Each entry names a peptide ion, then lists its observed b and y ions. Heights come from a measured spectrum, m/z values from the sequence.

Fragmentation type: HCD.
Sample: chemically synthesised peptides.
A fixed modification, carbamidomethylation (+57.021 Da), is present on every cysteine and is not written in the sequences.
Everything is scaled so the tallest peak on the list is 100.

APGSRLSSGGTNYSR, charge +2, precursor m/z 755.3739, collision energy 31
169.097	21	b2
175.119	100	y1
425.214	16	y3
469.252	34	b5
543.270	28	b12++
671.329	22	y13++
719.855	16	y14++
754.348	34	y7
841.380	18	y8
928.412	70	y9
971.490	21	b11
1041.496	72	y10
1085.533	45	b12
1335.629	34	b14

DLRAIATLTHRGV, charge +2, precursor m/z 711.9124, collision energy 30
229.118	2	b2
385.219	4	b3
597.857	3	y11++
624.862	8	b11++
654.399	100	y12++
854.484	4	y8
955.557	2	b9
1038.605	4	y10

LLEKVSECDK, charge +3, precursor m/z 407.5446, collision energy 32
147.113	25	y1
227.175	7	b2
262.140	18	y2
422.170	46	y3
433.208	35	y7++
497.729	13	y8++
551.213	17	y4
554.271	17	y9++
638.245	100	y5
737.313	83	y6
865.408	29	y7
994.451	7	y8

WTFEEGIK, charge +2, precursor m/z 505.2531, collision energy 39
147.113	100	y1
260.197	26	y2
288.134	14	b2
317.218	98	y3
446.261	77	y4
575.304	58	y5
722.372	83	y6
823.420	73	y7

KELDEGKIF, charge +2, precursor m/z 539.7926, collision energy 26
166.086	15	y1
258.145	4	b2
279.170	29	y2
371.229	7	b3
400.711	15	b7++
407.265	2	y3
457.253	100	b8++
464.287	6	y4
486.256	14	b4
593.329	10	y5
615.298	7	b5
672.320	10	b6
708.356	6	y6
800.415	55	b7
821.440	15	y7
913.499	8	b8
950.483	16	y8

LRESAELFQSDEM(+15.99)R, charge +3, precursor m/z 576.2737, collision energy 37
175.119	6	y1
270.192	2	b2
322.154	5	y2
343.677	2	b6++
399.235	1	b3
400.219	1	b7++
451.197	6	y3
486.267	2	b4
557.304	10	b5
566.224	7	y4
653.256	27	y5
686.347	100	b6
781.315	12	y6
799.431	56	b7
928.383	4	y7
946.499	12	b8
1074.558	1	b9

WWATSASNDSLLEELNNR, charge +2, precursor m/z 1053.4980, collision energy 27
175.119	10	y1
289.162	15	y2
373.166	73	b2
403.205	33	y3
444.203	39	b3
516.289	34	y4
545.251	11	b4
632.283	5	b5
645.331	43	y5
703.320	9	b6
774.374	55	y6
781.376	2	y14++
831.900	2	y15++
867.419	13	y16++
887.458	54	y7
960.458	14	y17++
1000.542	19	y8
1019.422	7	b9
1087.574	42	y9
1202.601	31	y10
1316.644	42	y11
1332.622	2	b12
1403.676	100	y12
1474.713	55	y13
1561.745	63	y14
1662.793	61	y15
1733.830	72	y16